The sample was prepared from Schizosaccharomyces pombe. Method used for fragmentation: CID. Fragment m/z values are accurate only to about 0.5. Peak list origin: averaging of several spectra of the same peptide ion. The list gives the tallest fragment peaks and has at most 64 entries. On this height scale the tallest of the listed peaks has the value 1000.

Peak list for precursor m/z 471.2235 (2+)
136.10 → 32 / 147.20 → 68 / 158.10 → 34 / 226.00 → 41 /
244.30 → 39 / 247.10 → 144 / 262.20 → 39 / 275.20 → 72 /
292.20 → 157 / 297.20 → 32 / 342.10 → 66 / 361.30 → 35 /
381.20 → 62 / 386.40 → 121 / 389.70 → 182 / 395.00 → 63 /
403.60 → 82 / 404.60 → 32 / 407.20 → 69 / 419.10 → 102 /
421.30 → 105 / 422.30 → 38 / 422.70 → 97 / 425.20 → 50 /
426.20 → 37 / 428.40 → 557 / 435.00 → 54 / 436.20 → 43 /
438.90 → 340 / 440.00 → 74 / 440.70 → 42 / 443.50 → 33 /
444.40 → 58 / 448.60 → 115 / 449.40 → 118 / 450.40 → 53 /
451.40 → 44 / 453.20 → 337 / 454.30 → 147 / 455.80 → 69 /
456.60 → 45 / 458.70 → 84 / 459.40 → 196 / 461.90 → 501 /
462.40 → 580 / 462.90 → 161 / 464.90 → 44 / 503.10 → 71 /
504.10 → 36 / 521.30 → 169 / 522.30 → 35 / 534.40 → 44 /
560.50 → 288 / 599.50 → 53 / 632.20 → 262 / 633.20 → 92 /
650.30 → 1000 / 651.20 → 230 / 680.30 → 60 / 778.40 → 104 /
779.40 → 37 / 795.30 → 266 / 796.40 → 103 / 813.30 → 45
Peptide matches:
- YKEC(+57.02)VDK (prob. 99%)
Formula: C40H64N10O14S; Explained intensity: 41%; Bond coverage: 6 of 6; Protein: Eukaryotic peptide chain release factor GTP-binding subunit (sup35, O74718); Residues: 398-404; Species: Schizosaccharomyces pombe; Residues the ladder does not order: none
Assignments:
136.10 → 32 unassigned / 147.20 → 68 y1 / 158.10 → 34 unassigned / 226.00 → 41 unassigned /
244.30 → 39 unassigned / 247.10 → 144 unassigned / 262.20 → 39 y2 / 275.20 → 72 b2-NH3 /
292.20 → 157 b2 / 297.20 → 32 unassigned / 342.10 → 66 unassigned / 361.30 → 35 y3 /
381.20 → 62 unassigned / 386.40 → 121 unassigned / 389.70 → 182 unassigned / 395.00 → 63 unassigned /
403.60 → 82 unassigned / 404.60 → 32 unassigned / 407.20 → 69 unassigned / 419.10 → 102 unassigned /
421.30 → 105 b3 / 422.30 → 38 b3 M+1 / 422.70 → 97 unassigned / 425.20 → 50 unassigned /
426.20 → 37 unassigned / 428.40 → 557 unassigned / 435.00 → 54 unassigned / 436.20 → 43 unassigned /
438.90 → 340 unassigned / 440.00 → 74 unassigned / 440.70 → 42 unassigned / 443.50 → 33 unassigned /
444.40 → 58 unassigned / 448.60 → 115 unassigned / 449.40 → 118 unassigned / 450.40 → 53 unassigned /
451.40 → 44 unassigned / 453.20 → 337 unassigned / 454.30 → 147 unassigned / 455.80 → 69 unassigned /
456.60 → 45 unassigned / 458.70 → 84 unassigned / 459.40 → 196 unassigned / 461.90 → 501 unassigned /
462.40 → 580 prec-H2O²⁺ / 462.90 → 161 unassigned / 464.90 → 44 unassigned / 503.10 → 71 unassigned /
504.10 → 36 unassigned / 521.30 → 169 y4 / 522.30 → 35 y4 M+1 / 534.40 → 44 unassigned /
560.50 → 288 unassigned / 599.50 → 53 unassigned / 632.20 → 262 y5-H2O / 633.20 → 92 y5-H2O M+1 /
650.30 → 1000 y5 / 651.20 → 230 y5 M+1 / 680.30 → 60 b5 / 778.40 → 104 y6 /
779.40 → 37 y6 M+1 / 795.30 → 266 b6 / 796.40 → 103 b6 M+1 / 813.30 → 45 unassigned